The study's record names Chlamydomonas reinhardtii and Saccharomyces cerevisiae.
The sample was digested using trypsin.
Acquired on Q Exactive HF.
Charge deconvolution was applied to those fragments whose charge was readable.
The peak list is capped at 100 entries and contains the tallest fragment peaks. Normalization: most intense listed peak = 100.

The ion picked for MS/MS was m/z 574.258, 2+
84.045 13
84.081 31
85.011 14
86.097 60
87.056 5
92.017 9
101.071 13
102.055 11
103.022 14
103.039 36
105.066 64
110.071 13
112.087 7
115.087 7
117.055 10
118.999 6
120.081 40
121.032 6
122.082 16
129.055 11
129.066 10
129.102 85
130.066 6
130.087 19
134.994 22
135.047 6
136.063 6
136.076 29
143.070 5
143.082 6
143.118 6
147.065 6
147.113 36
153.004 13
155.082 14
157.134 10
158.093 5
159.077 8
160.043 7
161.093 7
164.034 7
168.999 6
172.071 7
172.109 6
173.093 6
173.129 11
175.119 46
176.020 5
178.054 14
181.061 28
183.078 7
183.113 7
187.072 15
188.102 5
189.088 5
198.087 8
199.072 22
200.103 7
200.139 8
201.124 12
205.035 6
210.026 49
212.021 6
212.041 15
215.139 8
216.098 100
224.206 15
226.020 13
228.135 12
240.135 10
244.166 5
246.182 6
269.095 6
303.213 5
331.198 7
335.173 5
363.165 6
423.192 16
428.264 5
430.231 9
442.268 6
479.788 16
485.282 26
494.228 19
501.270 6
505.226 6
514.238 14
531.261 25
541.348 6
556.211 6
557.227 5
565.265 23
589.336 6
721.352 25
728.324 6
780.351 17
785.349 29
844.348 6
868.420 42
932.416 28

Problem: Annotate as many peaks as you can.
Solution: 216.098 (b2); 129.102 (y1-H2O); 868.420 (y8-CH4SO); 120.081 (F immonium); 147.113 (y1); 84.081 (K-NH3 immonium); 785.349 (y7); 136.076 (Y immonium); 932.416 (y8); 721.352 (y7-CH4SO); 565.265 (y5); 199.072 (b2-NH3); 130.087 (y1-NH3); 494.228 (y4); 423.192 (y3); 84.045 (E-H2O immonium); 101.071 (Q immonium); 102.055 (E immonium); 430.231 (y4-CH4SO); 198.087 (b2-H2O); 363.165 (b3); 501.270 (y5-CH4SO); 728.324 (y6); 188.102 (a2); 335.173 (a3)

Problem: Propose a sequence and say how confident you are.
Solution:
  SQFGYAAM(+15.99)EK (very high)

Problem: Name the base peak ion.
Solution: The peak at m/z 216.098 is b2: the first 2 residues (SQ), charge 1+.

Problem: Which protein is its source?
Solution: Polyamine transporter 4 (TPO4, Q12256, Saccharomyces cerevisiae), residues 549 to 558.

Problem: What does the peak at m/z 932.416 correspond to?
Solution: m/z 932.416 is identified as y8, representing the last 8 residues (FGYAAMEK), charge 1+.

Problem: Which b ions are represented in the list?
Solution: b2 and b3.